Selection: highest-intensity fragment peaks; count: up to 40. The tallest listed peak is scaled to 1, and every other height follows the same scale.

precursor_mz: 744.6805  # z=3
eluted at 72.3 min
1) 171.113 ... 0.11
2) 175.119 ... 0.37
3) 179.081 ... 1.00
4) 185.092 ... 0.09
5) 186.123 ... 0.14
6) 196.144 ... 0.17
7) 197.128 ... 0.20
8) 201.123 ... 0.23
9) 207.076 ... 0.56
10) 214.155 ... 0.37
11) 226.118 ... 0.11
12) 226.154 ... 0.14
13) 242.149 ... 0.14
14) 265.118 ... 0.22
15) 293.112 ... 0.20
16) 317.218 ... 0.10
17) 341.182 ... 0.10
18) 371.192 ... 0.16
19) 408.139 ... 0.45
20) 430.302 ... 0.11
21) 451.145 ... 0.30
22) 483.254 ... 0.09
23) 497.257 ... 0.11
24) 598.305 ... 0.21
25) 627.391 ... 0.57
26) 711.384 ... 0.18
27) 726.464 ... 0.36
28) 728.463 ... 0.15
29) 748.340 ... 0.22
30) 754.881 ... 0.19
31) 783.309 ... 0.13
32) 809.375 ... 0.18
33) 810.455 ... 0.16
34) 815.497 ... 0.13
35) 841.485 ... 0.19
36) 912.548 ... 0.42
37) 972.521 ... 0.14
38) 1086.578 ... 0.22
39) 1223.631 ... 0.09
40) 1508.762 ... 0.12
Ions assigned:
| m/z | ion |
|---|---|
| 175.119 | y_1 |
| 627.391 | y_5 |
| 726.464 | y_6 |
| 841.485 | y_7 |
| 972.521 | y_8 |
| 1086.578 | y_9 |
| 1223.631 | y_10 |
| 1508.762 | y_13 |
| 754.881 | y_13 2+ |
| 207.076 | b_1 |
| 451.145 | b_3 |
| 179.081 | a_1 |
| 185.092 | int. PS |
| 197.128 | int. VP |
Best candidate: (carb)-YEDIC(cam)PSTHNMDVPNIKR
Posterior probability: 99%
Not ruled out: none in contention
Calculated mass: 2231.0099 Da
Error: +4.4 ppm
Matched intensity: 48%

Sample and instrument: The biological material was derived from Homo sapiens. Sample details: material: cultured cells; fraction: HILIC fraction 13. Proteolysis: trypsin. The method of fragmentation was HCD.